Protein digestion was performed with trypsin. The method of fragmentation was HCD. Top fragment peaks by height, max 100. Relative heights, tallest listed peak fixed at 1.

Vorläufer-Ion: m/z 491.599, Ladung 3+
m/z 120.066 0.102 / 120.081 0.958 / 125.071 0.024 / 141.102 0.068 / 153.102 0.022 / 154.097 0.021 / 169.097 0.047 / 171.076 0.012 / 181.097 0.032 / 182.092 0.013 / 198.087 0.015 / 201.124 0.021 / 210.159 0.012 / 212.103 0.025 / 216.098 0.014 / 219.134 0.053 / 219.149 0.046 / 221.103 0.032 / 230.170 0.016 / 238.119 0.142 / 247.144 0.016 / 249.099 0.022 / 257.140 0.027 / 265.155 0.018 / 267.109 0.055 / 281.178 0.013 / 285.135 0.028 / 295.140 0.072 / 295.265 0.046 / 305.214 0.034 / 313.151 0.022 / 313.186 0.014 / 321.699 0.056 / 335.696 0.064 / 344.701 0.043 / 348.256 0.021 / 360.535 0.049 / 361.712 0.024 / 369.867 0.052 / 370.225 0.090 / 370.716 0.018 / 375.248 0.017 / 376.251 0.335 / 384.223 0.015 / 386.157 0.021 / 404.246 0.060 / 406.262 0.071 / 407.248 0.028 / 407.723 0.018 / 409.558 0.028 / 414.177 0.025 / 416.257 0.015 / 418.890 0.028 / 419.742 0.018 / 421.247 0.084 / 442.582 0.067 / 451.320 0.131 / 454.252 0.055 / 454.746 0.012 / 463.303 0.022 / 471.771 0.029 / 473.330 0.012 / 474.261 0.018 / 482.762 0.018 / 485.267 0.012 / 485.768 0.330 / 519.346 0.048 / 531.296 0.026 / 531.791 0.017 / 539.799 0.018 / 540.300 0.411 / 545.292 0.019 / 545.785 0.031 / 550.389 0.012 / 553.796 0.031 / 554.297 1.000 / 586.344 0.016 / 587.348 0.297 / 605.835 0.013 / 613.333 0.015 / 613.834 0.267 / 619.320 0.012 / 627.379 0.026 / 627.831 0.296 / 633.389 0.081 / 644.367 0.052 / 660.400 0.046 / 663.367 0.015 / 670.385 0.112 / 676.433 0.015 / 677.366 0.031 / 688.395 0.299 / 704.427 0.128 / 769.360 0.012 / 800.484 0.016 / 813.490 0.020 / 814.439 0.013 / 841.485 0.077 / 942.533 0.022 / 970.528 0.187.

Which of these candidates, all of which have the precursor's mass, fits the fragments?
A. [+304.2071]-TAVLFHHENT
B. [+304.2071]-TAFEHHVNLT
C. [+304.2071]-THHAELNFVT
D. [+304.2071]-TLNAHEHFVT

Option D, [+304.2071]-TLNAHEHFVT. Matched ions (b and y): 3 for A, 3 for B, 6 for C and 14 for D.

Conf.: 99%
Ion assignments:
120.066,y1
120.081,imm F
201.124,y2-H2O
219.134,y2
219.149,internal FV-CO
247.144,internal FV
249.099,internal HE-H2O
257.140,internal HF-CO
267.109,internal HE
285.135,internal HF
305.214,tag ion
406.262,b1
414.177,internal EHF
421.247,b5 2+
485.768,b6 2+
519.346,b2
545.292,b7-H2O 2+
545.785,b7-NH3 2+
554.297,b7 2+
619.320,b8-NH3 2+
627.831,b8 2+
633.389,b3
676.433,a4
677.366,b9 2+
704.427,b4
769.360,y6
813.490,a5
841.485,b5
942.533,a6
970.528,b6